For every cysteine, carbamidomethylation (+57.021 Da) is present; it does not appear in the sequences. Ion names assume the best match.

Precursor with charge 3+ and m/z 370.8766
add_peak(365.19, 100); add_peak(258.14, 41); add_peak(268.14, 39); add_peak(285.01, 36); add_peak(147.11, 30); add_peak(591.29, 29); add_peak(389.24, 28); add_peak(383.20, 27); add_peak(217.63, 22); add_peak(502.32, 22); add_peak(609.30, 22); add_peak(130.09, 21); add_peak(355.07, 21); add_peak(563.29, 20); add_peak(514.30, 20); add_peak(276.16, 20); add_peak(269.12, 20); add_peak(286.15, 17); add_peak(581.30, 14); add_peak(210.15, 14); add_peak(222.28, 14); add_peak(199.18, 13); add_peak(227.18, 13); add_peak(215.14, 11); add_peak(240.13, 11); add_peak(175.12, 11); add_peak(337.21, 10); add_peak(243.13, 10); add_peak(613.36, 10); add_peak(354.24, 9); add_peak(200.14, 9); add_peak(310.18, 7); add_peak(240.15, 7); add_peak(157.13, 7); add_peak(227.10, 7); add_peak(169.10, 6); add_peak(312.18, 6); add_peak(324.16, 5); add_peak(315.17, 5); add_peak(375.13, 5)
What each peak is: 147.11 y1, 276.16 y2, 389.24 y3, 502.32 y4, 286.15 b2, 383.20 b3, 609.30 b5, 130.09 y1-NH3, 258.14 y2-H2O, 613.36 y5-H2O, 268.14 b2-H2O, 269.12 b2-NH3, 365.19 b3-H2O, 591.29 b5-H2O, 581.30 a5, 199.18 int. LL-CO, 215.14 int. EL-CO, 227.10 int. PE, 227.18 int. LL, 243.13 int. EL, 324.16 int. PPE
Proposed peptides:
  ERPPELLEK: confident
PTMs: none
Elemental formula: C49H83N13O16
Monoisotopic mass: 1109.6081 Da
Precursor error: -0.1 ppm
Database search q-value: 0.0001
Organism: Cajanus cajan
Precursor neutral mass: 1109.608 Da
Stretches of unproven order: E1-R2, P4-E5

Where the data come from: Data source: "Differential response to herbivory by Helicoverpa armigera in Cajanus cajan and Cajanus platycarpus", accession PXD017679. The sample was sourced from Cajanus cajan. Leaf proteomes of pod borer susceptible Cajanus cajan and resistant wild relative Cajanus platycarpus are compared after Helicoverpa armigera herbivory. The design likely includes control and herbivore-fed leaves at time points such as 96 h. Conditions of this sample: material: leaf. Proteins were cut into peptides with trypsin. Mass spectrometer: Q Exactive HF.